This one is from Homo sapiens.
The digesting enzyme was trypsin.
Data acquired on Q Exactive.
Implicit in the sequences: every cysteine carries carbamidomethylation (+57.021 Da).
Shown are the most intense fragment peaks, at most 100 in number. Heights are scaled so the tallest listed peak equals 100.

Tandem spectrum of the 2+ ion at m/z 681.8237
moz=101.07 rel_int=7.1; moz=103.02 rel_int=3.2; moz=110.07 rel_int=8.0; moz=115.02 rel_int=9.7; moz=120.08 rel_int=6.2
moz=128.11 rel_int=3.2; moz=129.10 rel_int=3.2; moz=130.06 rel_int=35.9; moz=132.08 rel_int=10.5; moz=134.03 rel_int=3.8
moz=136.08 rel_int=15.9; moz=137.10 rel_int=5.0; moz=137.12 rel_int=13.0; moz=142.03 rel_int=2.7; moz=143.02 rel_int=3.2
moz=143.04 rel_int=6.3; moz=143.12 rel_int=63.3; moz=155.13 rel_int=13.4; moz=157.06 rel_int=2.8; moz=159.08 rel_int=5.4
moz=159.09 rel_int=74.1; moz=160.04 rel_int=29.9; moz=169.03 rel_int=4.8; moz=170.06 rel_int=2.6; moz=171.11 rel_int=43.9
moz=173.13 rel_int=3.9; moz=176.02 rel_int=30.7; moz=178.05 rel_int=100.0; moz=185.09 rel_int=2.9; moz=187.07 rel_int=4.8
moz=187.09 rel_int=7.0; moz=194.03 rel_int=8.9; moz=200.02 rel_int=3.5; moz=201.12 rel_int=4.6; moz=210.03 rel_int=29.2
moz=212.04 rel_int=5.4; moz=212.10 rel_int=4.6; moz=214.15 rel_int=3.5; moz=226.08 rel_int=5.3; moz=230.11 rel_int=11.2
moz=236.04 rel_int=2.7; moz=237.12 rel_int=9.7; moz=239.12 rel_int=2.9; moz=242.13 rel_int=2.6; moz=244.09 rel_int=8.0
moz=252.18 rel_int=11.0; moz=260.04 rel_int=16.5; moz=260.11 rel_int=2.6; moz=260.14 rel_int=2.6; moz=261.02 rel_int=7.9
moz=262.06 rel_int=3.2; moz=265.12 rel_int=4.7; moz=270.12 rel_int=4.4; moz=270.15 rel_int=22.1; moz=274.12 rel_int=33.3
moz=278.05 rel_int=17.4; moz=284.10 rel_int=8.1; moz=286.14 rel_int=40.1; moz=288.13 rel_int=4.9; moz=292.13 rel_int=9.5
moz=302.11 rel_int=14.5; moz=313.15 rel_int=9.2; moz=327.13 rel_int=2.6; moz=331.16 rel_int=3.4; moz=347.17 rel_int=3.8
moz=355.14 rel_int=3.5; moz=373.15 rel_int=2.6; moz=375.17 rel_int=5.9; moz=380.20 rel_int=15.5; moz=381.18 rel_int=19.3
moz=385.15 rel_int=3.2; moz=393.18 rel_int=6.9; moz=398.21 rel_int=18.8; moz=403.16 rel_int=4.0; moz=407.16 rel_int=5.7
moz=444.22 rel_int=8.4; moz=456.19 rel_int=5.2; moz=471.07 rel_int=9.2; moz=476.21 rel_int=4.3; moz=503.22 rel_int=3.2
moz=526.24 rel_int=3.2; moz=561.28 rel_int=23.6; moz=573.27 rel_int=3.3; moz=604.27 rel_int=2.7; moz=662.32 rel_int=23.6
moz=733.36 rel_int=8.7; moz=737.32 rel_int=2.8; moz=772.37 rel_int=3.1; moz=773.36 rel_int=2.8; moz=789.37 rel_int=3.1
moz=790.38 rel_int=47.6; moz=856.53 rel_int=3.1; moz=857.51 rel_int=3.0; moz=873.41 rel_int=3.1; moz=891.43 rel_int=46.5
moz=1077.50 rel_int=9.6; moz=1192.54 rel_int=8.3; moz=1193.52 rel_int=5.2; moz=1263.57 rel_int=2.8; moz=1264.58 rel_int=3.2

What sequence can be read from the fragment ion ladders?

The precursor sits at m/z 681.8237 with charge 2+, so the neutral mass is 1361.633 Da.

With water plus a proton (19.018) as the starting point, the y ladder from the C-terminus reads:
y1 155.13: +136.11 = K(+8.01)
y2 270.15: +115.02 = D
y3 398.21: +128.06 = Q
y4 561.28: +163.07 = Y
y5 662.32: +101.04 = T
y6 733.36: +71.04 = A
y7 790.38: +57.02 = G
y8 891.43: +101.05 = T
y9 1077.50: +186.07 = W
y10 1192.54: +115.04 = D
y11 1263.57: +71.03 = A
Step from the final y ion to the whole peptide (MH+): 99.07 = V

b fragments, read from the N-terminus, starting with one proton (1.007):
b2 171.11: +170.10 = a gap that fits A + V, or G + L/I (order open)
b3 286.14: +115.03 = D
b5 573.27: +287.13 = a gap that fits M + R, or T + W (order open)

We match the spectrum to VADWTGATYQDK[+8.0142], calculated mass 1361.634 Da.

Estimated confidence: 99%
Peak assignments: 155.13 y1, 270.15 y2, 398.21 y3, 561.28 y4, 662.32 y5, 733.36 y6, 790.38 y7, 891.43 y8, 1077.50 y9, 1192.54 y10, 1263.57 y11, 171.11 b2, 286.14 b3, 573.27 b5, 137.12 y1-H2O, 380.20 y3-H2O, 381.18 y3-NH3, 772.37 y7-H2O, 773.36 y7-NH3, 873.41 y8-H2O, 143.12 a2, 159.08 int. TG, 187.07 int. AD, 212.10 int. TGA-H2O, 230.11 int. TGA, 237.12 int. TY-CO, 244.09 int. QD, 260.14 int. WT-CO, 265.12 int. TY, 270.12 int. WT-H2O, 274.12 int. DW-CO, 288.13 int. WT, 292.13 int. YQ, 302.11 int. DW, 331.16 int. TGAT, 373.15 int. ADW, 375.17 int. TYQ-H2O, 385.15 int. DWT-H2O, 393.18 int. TYQ, 403.16 int. DWT, 407.16 int. YQD, 101.07 immonium Q, 136.08 immonium Y, 159.09 immonium W, 1264.58 y11 iso1